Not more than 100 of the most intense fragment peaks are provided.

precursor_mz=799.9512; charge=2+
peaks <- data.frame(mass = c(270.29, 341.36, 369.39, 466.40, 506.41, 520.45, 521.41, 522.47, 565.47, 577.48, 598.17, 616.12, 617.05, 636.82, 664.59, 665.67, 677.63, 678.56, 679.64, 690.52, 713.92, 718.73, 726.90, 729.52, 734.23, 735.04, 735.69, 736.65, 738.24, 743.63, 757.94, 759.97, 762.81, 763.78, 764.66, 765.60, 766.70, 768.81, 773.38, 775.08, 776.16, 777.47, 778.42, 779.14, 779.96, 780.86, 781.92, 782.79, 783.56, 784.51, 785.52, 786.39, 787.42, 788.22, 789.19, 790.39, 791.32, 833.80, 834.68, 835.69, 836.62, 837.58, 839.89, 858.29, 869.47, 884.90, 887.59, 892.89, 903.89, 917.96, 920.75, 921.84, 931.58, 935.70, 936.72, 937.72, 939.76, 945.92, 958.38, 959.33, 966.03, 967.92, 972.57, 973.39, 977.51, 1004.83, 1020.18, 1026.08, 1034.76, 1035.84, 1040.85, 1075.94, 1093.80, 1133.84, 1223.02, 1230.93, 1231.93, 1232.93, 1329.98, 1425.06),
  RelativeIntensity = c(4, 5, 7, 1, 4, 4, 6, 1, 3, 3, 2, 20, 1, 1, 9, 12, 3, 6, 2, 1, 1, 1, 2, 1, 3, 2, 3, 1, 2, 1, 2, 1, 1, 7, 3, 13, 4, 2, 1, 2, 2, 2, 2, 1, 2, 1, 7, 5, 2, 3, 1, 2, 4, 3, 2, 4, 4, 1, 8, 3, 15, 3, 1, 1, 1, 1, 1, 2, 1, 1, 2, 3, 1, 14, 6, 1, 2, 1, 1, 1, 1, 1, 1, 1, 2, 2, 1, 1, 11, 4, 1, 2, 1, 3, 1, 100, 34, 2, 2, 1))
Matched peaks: y4 at 506.41; y5 +A at 577.48; y6 +T at 678.56; y7 +S at 765.60; y8 +A at 836.62; y9 +V at 935.70; y10 +V at 1034.76; y11 +V at 1133.84; y12 +P at 1230.93; y12 2+ at 616.12; y13 +V at 1329.98; y13 2+ at 665.67; b3 +LGV at 270.29; b4 +V at 369.39; b6 +PV at 565.47; b7 +V at 664.59; b8 +V at 763.78; b9 +A at 834.68; b10 +S at 921.84; b11-H2O at 1004.83; a8 at 735.69; parent-H2O 2+ at 791.32; y6 isotope at 679.64; b8 isotope at 764.66; y7 isotope at 766.70; b9 isotope at 835.69; y8 isotope at 837.58; y9 isotope at 936.72; y10 isotope at 1035.84; y12 isotope at 1231.93
Call: LGVVPVVVASTAEMAR
Confidence: almost certain
Modifications: none | Monoisotopic mass: 1597.8862 Da | Precursor error: +1.1 ppm | Explained intensity: 70% | Cleavages seen: 10 of 15 | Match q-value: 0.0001 | Precursor neutral mass: 1597.888 Da

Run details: Origin (species): Selaginella moellendorffii. Experimental condition: run type: fraction series; material: green tissue; extract: native protein extract, size exclusion chromatography; fraction: SEC fraction 20. Peptides were produced with trypsin as the protease. Instrument used: Orbitrap Fusion Lumos. Fragment masses are of low resolution, good to about 0.5 m/z.